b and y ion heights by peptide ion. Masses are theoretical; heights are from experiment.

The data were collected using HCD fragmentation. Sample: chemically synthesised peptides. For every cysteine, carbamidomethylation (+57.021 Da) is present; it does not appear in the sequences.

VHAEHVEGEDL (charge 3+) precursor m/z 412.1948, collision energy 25
132.102 : 34 = y1;
237.135 : 29 = b2;
247.129 : 7 = y2;
287.640 : 4 = b5^2;
308.172 : 4 = b3;
337.174 : 6 = b6^2;
401.696 : 26 = b7^2;
430.206 : 20 = b8^2;
437.214 : 5 = b4;
494.728 : 33 = b9^2;
552.241 : 100 = b10^2;
574.273 : 16 = b5;
673.342 : 13 = b6;
802.384 : 5 = b7

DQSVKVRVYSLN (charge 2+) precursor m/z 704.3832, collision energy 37
133.061 : 100 = y1;
244.093 : 81 = b2;
246.145 : 11 = y2;
331.125 : 32 = b3;
333.177 : 2 = y3;
407.233 : 11 = b7^2;
430.193 : 2 = b4;
456.767 : 3 = b8^2;
489.790 : 2 = y8^2;
538.298 : 4 = b9^2;
581.814 : 6 = b10^2;
582.840 : 3 = y10^2;
638.356 : 6 = b11^2;
646.870 : 2 = y11^2;
657.357 : 4 = b6;
751.410 : 17 = y6;
813.458 : 6 = b7;
850.478 : 28 = y7;
912.526 : 3 = b8;
978.573 : 45 = y8;
1075.589 : 4 = b9;
1077.641 : 15 = y9;
1162.621 : 6 = b10;
1164.674 : 28 = y10;
1275.706 : 2 = b11

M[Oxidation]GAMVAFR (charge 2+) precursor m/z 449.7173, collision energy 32
175.119 : 25 = y1;
205.064 : 54 = b2;
276.101 : 39 = b3;
322.187 : 13 = y2;
376.200 : 9 = y7^2;
393.224 : 66 = y3;
407.142 : 3 = b4;
492.293 : 69 = y4;
623.333 : 100 = y5;
694.370 : 36 = y6;
751.392 : 50 = y7

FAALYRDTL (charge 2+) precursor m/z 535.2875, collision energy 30
132.102 : 3 = y1;
219.113 : 60 = b2;
290.150 : 31 = b3;
390.716 : 2 = y6^2;
403.234 : 2 = b4;
426.235 : 2 = y7^2;
504.278 : 9 = y4;
667.341 : 51 = y5;
780.425 : 37 = y6;
837.425 : 2 = b7;
851.462 : 100 = y7;
922.499 : 27 = y8;
938.473 : 2 = b8

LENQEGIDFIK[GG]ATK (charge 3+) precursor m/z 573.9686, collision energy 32
147.113 : 37 = y1;
243.134 : 28 = b2;
248.160 : 20 = y2;
319.198 : 31 = y3;
337.713 : 5 = y5^2;
357.177 : 9 = b3;
411.248 : 7 = y6^2;
468.761 : 5 = y7^2;
485.235 : 13 = b4;
553.814 : 3 = y9^2;
561.336 : 100 = y4;
614.278 : 12 = b5;
618.335 : 5 = y10^2;
671.299 : 22 = b6;
674.420 : 53 = y5;
784.384 : 5 = b7;
821.488 : 43 = y6;
899.411 : 17 = b8;
936.515 : 74 = y7;
1046.479 : 5 = b9;
1049.599 : 7 = y8;
1106.620 : 24 = y9;
1235.663 : 14 = y10

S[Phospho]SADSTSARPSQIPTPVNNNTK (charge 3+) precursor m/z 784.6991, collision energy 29
147.113 : 5 = y1;
255.038 : 7 = b2;
326.075 : 11 = b3;
393.709 : 27 = y7^2;
476.246 : 5 = y4;
492.759 : 20 = y9^2;
549.301 : 4 = y10^2;
590.289 : 17 = y5;
786.410 : 76 = y7;
818.942 : 9 = y15^2;
862.458 : 28 = y16^2;
887.458 : 11 = y8;
912.982 : 21 = y17^2;
943.352 : 7 = b9;
956.498 : 31 = y18^2;
984.511 : 100 = y9;
1014.011 : 54 = y19^2;
1049.530 : 6 = y20^2;
1255.495 : 7 = b12;
1368.579 : 7 = b13

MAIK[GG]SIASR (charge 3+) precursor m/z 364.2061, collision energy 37
175.119 : 57 = y1;
203.085 : 28 = b2;
262.151 : 24 = y2;
333.188 : 100 = y3;
446.272 : 27 = y4;
533.304 : 88 = y5;
775.442 : 21 = y6

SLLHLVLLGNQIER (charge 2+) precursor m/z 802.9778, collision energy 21
175.119 : 16 = y1;
201.123 : 6 = b2;
304.162 : 7 = y2;
415.230 : 13 = y7^2;
417.246 : 8 = y3;
451.266 : 33 = b4;
564.350 : 60 = b5;
646.378 : 53 = y11^2;
659.347 : 17 = y5;
663.419 : 55 = b6;
702.920 : 16 = y12^2;
716.369 : 100 = y6;
776.503 : 43 = b7;
829.453 : 43 = y7;
889.587 : 54 = b8;
942.537 : 58 = y8;
946.608 : 6 = b9;
1041.605 : 59 = y9;
1154.689 : 32 = y10;
1188.710 : 4 = b11;
1291.748 : 7 = y11;
1301.794 : 5 = b12;
1430.837 : 6 = b13

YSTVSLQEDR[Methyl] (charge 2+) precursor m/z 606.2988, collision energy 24
189.135 : 4 = y1;
251.103 : 16 = b2;
304.162 : 5 = y2;
352.150 : 9 = b3;
381.193 : 1 = y6^2;
430.727 : 3 = y7^2;
433.204 : 29 = y3;
451.219 : 7 = b4;
481.251 : 13 = y8^2;
524.767 : 3 = y9^2;
538.251 : 3 = b5;
561.263 : 27 = y4;
651.335 : 1 = b6;
674.347 : 23 = y5;
761.379 : 100 = y6;
860.447 : 25 = y7;
961.495 : 29 = y8;
1048.527 : 11 = y9

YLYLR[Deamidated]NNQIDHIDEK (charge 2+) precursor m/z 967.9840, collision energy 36
147.113 : 7 = y1;
276.155 : 17 = y2;
277.155 : 100 = b2;
391.182 : 18 = y3;
440.218 : 34 = b3;
504.266 : 10 = y4;
553.302 : 4 = b4;
613.294 : 5 = y10^2;
641.325 : 33 = y5;
756.352 : 22 = y6;
869.436 : 12 = y7;
997.495 : 4 = y8;
1111.538 : 10 = y9;
1225.581 : 31 = y10